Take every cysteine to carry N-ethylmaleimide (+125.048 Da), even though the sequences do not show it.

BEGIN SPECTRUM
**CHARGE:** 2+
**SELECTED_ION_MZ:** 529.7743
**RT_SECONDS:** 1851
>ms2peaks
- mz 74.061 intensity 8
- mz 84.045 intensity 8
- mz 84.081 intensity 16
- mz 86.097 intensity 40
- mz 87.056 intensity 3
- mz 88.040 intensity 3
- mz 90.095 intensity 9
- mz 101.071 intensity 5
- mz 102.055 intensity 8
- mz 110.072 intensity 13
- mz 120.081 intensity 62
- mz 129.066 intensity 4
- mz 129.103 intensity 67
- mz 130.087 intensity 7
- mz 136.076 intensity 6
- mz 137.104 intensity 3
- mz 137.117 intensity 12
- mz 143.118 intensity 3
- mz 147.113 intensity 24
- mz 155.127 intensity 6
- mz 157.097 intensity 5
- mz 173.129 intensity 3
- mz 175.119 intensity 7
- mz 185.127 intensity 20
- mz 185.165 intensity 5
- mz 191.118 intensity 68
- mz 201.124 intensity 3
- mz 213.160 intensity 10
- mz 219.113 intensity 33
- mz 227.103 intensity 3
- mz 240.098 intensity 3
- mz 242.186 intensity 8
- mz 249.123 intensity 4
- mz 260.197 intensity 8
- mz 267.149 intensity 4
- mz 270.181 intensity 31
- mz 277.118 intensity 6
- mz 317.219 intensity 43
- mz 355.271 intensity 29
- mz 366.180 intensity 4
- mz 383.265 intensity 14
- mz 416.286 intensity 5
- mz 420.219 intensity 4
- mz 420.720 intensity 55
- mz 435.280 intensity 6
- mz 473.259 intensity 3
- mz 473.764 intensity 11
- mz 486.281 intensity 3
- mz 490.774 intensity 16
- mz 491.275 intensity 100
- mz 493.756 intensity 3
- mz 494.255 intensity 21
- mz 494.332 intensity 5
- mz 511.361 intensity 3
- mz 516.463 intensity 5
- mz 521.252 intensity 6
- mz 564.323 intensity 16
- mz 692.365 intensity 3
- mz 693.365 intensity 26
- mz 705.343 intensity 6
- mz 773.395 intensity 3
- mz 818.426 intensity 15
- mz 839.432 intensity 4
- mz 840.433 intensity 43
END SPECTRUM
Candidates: {"AFFEENK(+8)R(+10)": "99%"}
Mods: a heavy SILAC label on K7 and a heavy SILAC label on R8 | Chemical formula: C35[13C]12H69N7[15N]6O14 | Calculated mass: 1057.5312 Da | Precursor mass error: +2.7 ppm | Cleavages seen: 6 of 7 | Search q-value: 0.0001 | Protein: Probable ATP-dependent RNA helicase DDX56 (Ddx56, Q9VRI0) | Protein positions: 464-471 | Organism: Drosophila melanogaster
Assignments: [(84.05, "imm. E-18"), (87.06, "imm. N"), (102.06, "imm. E"), (120.08, "imm. F"), (185.13, "y1"), (191.12, "a2"), (219.11, "b2"), (366.18, "b3"), (420.72, "y6(2+)"), (435.28, "y3"), (494.26, "y7(2+)"), (564.32, "y4"), (693.37, "y5"), (840.43, "y6")]

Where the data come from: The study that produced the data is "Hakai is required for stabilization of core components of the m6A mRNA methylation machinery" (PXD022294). Taxon: Drosophila melanogaster. Experimental condition: strain: S2R+; material: cells; silac mix: Hakai knockdown (heavy) vs lacZ control knockdown (light), forward. The enzyme used for digestion was trypsin. The mass spectrometer used was Q Exactive Plus, with HCD as the fragmentation method.